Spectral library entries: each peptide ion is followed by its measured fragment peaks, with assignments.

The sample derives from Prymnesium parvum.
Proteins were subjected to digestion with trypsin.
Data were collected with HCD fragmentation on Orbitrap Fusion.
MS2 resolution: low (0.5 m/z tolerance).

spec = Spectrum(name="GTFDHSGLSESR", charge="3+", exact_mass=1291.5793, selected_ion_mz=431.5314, ions={
    113.21: 249,
    120.12: (544, "imm(F)"),
    127.21: 360,
    129.16: 92,
    130.15: 91,
    131.12: (570, "a(2)+"),
    141.10: (92, "b(2)-H2O+"),
    143.17: 62,
    145.15: 70,
    156.15: 105,
    158.14: (140, "y(1)-NH3+"),
    159.08: (283, "b(2)+"),
    171.17: 114,
    173.17: 59,
    175.13: (630, "y(1)+"),
    189.10: 114,
    199.18: 71,
    201.22: 69,
    203.11: 247,
    204.19: 147,
    217.15: 192,
    221.13: 124,
    225.14: 249,
    235.14: 81,
    236.11: 91,
    245.15: (155, "y(2)-NH3+"),
    253.11: 373,
    256.64: 116,
    262.19: (880, "y(2)+"),
    317.24: 103,
    340.15: 76,
    356.27: 59,
    373.19: 90,
    382.20: 149,
    385.12: 70,
    391.22: (248, "y(3)+"),
    400.17: 213,
    416.25: 102,
    427.69: 243,
    436.73: (302, "y(8)++"),
    460.20: (60, "y(4)-H2O+"),
    478.26: (769, "y(4)+"),
    485.23: 148,
    487.24: 58,
    489.28: 101,
    494.24: (131, "y(9)++"),
    526.24: 63,
    529.37: 75,
    546.34: 527,
    549.79: 65,
    558.76: 126,
    567.73: (137, "y(10)++"),
    591.33: (121, "y(5)+"),
    616.47: 83,
    630.38: (56, "y(6)-H2O+"),
    645.39: (59, "b(6)+"),
    648.37: (576, "y(6)+"),
    659.41: 444,
    660.37: 59,
    702.30: (62, "b(7)+"),
    717.44: 150,
    735.40: (999, "y(7)+"),
    745.34: 77,
    872.43: (99, "y(8)+")
})
ID confidence: 0.99

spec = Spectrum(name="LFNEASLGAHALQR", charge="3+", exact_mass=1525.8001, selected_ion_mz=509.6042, ions={
    129.12: 87,
    136.10: 275,
    169.15: 68,
    171.21: 88,
    173.20: 135,
    175.18: (258, "y(1)+"),
    185.15: 98,
    187.20: 279,
    189.16: 90,
    199.18: 82,
    201.14: 85,
    207.16: 240,
    215.14: 122,
    216.11: 143,
    217.07: 139,
    226.08: 141,
    233.17: (999, "a(2)+"),
    235.07: 102,
    244.18: (454, "y(4)++"),
    254.17: 70,
    261.20: (274, "b(2)+"),
    262.14: 142,
    270.10: 81,
    298.09: 77,
    303.26: (114, "y(2)+"),
    312.69: 148,
    315.15: 234,
    374.24: 71,
    375.23: 67,
    376.77: (152, "y(7)++"),
    379.23: 88,
    384.23: 96,
    385.25: 82,
    391.21: 89,
    402.07: 80,
    416.30: (180, "y(3)+"),
    433.36: (104, "y(8)++"),
    450.27: 77,
    476.75: (145, "y(9)++"),
    487.38: (319, "y(4)+"),
    503.24: 82,
    512.21: 212,
    547.23: 70,
    567.78: 136,
    576.81: (139, "y(11)++"),
    617.28: 87,
    624.32: (231, "y(5)+"),
    624.76: 75,
    625.30: 65,
    632.35: 90,
    633.36: 66,
    633.81: (116, "y(12)++"),
    634.30: 70,
    636.33: 71,
    695.36: (180, "y(6)+"),
    707.36: (75, "y(13)++"),
    746.40: 87,
    752.50: (832, "y(7)+"),
    783.36: 152,
    784.39: 96,
    803.47: 183,
    865.54: (219, "y(8)+"),
    952.63: (341, "y(9)+"),
    1023.56: (251, "y(10)+")
})
ID confidence: 0.99

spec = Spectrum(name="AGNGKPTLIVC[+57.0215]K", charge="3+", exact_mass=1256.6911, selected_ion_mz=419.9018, ions={
    117.28: 139,
    120.25: 75,
    127.31: 45,
    128.86: 41,
    129.25: (999, "b(2)+ or y(1)-H2O+"),
    130.19: 124,
    133.21: 124,
    147.24: (229, "y(1)+"),
    169.24: 46,
    171.22: 48,
    172.21: 64,
    181.24: 91,
    185.26: 56,
    186.24: 301,
    196.20: 83,
    199.22: 134,
    202.16: 52,
    211.24: 55,
    221.22: 218,
    227.23: 46,
    228.17: 55,
    232.19: 41,
    243.18: (62, "b(3)+"),
    248.21: 52,
    260.20: (196, "y(4)++"),
    265.23: 99,
    266.26: 66,
    272.21: (48, "a(4)+"),
    282.27: (62, "b(4)-H2O+"),
    283.24: (212, "b(4)-NH3+"),
    289.23: (110, "y(2)-H2O+"),
    290.20: 88,
    294.27: 160,
    300.22: (62, "b(4)+"),
    305.16: 58,
    307.24: (771, "y(2)+"),
    312.24: 255,
    315.26: 53,
    322.21: 132,
    334.24: 45,
    339.25: 57,
    340.22: 99,
    352.19: 52,
    361.27: (91, "b(8)-H2O++"),
    373.19: 44,
    397.31: 118,
    406.27: (494, "y(3)+"),
    411.22: (79, "b(5)-NH3+"),
    415.80: (63, "y(7)++"),
    425.30: 190,
    496.39: 45,
    519.37: (248, "y(4)+"),
    524.33: 111,
    590.35: 122,
    611.42: 202,
    626.36: (80, "b(7)+"),
    632.40: (99, "y(5)+"),
    668.45: 57,
    721.43: (44, "b(8)-H2O+"),
    722.40: (107, "b(8)-NH3+"),
    733.45: (80, "y(6)+"),
    739.40: (139, "b(8)+"),
    812.53: (41, "y(7)-H2O+"),
    830.55: (482, "y(7)+")
})
ID confidence: 0.99

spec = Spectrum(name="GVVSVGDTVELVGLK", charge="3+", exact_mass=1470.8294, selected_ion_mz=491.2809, ions={
    129.16: (999, "a(2)+ or y(1)-H2O+"),
    130.06: 281,
    136.16: 276,
    143.18: 106,
    147.17: (409, "y(1)+"),
    157.10: (238, "b(2)+"),
    158.13: 90,
    159.11: (613, "y(3)++"),
    171.17: 72,
    173.15: 132,
    175.05: 91,
    183.15: 98,
    187.11: 177,
    199.22: 67,
    201.23: 119,
    211.14: 150,
    215.08: 269,
    216.94: 112,
    226.12: 155,
    231.02: 102,
    231.35: 63,
    241.19: 66,
    244.14: 76,
    247.27: 72,
    249.09: 103,
    256.14: (72, "b(3)+"),
    261.29: 68,
    268.06: 75,
    273.87: 60,
    286.08: 64,
    300.14: 61,
    310.04: 91,
    314.29: 65,
    317.14: (297, "y(3)+"),
    318.37: 63,
    325.11: 176,
    326.02: 85,
    341.08: 60,
    343.21: (116, "b(4)+"),
    355.11: 61,
    381.16: 69,
    411.28: 79,
    413.14: 67,
    416.34: (376, "y(4)+"),
    417.35: (89, "y(4)+ 13C"),
    421.29: 81,
    474.32: 86,
    475.15: 66,
    480.14: 73,
    485.43: (60, "prec-H2O+++"),
    512.21: 84,
    523.25: 90,
    529.52: 134,
    530.35: 87,
    550.07: 95,
    550.48: 107,
    579.37: 79,
    580.64: 74,
    658.59: (219, "y(13)++ or y(6)+"),
    659.60: 213,
    697.43: (219, "b(8)-H2O+"),
    758.77: 76,
    1030.50: (76, "y(10)+"),
    1031.67: 171
})
ID confidence: 0.99

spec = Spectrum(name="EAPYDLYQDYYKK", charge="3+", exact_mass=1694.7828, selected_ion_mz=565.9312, ions={
    136.08: (999, "imm(Y)"),
    137.09: 108,
    147.16: (194, "y(1)+"),
    155.12: 340,
    157.17: 99,
    159.14: 59,
    173.10: (351, "a(2)+"),
    175.14: 75,
    183.10: (199, "b(2)-H2O+"),
    185.16: 98,
    187.10: 55,
    199.25: 67,
    201.15: (225, "b(2)+"),
    204.11: 74,
    212.11: 121,
    213.09: 57,
    215.06: 128,
    217.18: 81,
    227.20: 80,
    232.07: 177,
    233.13: 342,
    234.15: 115,
    244.11: 62,
    246.15: 145,
    258.18: (85, "y(2)-NH3+"),
    261.15: 78,
    275.26: (127, "y(2)+"),
    279.10: 111,
    280.13: 92,
    292.16: 143,
    303.12: 118,
    304.11: 74,
    355.17: 83,
    376.21: 569,
    377.01: 81,
    392.18: 59,
    407.19: 72,
    438.28: (94, "y(3)+"),
    461.12: (118, "b(4)+ or y(10)-H2O+++"),
    489.24: 235,
    490.25: 95,
    499.55: (69, "y(11)+++"),
    548.34: 77,
    587.45: 77,
    601.35: (114, "y(4)+"),
    602.32: (59, "y(4)+ 13C"),
    618.29: 59,
    618.80: (78, "y(9)++"),
    652.31: 86,
    700.42: 100,
    716.36: (153, "y(5)+"),
    717.34: 145,
    748.80: 70,
    749.38: 59,
    763.61: 69,
    827.41: (112, "y(6)-NH3+"),
    828.44: 145,
    829.59: 136,
    844.47: (118, "y(6)+"),
    845.50: 127,
    900.59: 275,
    1008.55: 111,
    1235.72: (58, "y(9)+"),
    1236.66: 117
})
ID confidence: 0.99